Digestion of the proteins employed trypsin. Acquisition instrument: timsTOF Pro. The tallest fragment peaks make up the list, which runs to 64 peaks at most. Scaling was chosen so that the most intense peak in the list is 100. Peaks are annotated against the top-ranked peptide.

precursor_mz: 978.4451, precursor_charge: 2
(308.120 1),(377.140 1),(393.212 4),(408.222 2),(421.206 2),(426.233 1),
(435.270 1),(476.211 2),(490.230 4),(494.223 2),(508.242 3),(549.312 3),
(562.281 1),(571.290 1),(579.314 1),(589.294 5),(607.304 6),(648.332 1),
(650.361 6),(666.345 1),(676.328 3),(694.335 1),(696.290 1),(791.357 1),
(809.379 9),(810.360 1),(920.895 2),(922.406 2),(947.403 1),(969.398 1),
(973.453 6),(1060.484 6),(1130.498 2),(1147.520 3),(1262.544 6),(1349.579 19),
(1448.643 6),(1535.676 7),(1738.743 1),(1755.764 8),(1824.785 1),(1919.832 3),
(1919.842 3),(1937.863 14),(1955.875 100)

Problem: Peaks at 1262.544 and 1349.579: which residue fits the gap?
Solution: Here the gap is 87.035, a match for serine (S) with its residue mass of 87.032.

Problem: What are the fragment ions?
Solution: {"435.270": "y3 +FIR", "549.312": "y4 +N", "650.361": "y5 +T", "973.453": "y7 +YC[Carbamidomethyl]", "1060.484": "y8 +S", "1147.520": "y9 +S", "1262.544": "y10 +D", "1349.579": "y11 +S", "1448.643": "y12 +V", "1535.676": "y13 +S", "1755.764": "y15 +GY", "421.206": "b4", "508.242": "b5 +S", "607.304": "b6 +V", "694.335": "b7 +S", "1130.498": "y9-NH3", "1738.743": "y15-NH3", "1824.785": "y16-H2O", "490.230": "b5-H2O", "589.294": "b6-H2O", "676.328": "b7-H2O", "791.357": "b8-H2O", "393.212": "a4", "579.314": "a6", "666.345": "a7", "1955.875": "prec"}

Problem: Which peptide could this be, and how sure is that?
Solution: LSGYSVSDSSYC[Carbamidomethyl]TNFIR
Conf.: high

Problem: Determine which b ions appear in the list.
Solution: b4, b5, b6 and b7.

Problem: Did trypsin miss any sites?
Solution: Missed sites: 0.

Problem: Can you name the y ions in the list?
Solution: y3, y4, y5, y7, y8, y9, y10, y11, y12, y13 and y15.

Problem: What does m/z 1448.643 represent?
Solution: The ion y12 gives the peak at m/z 1448.643; it corresponds to the last 12 residues (VSDSSYCTNFIR), charge 1+.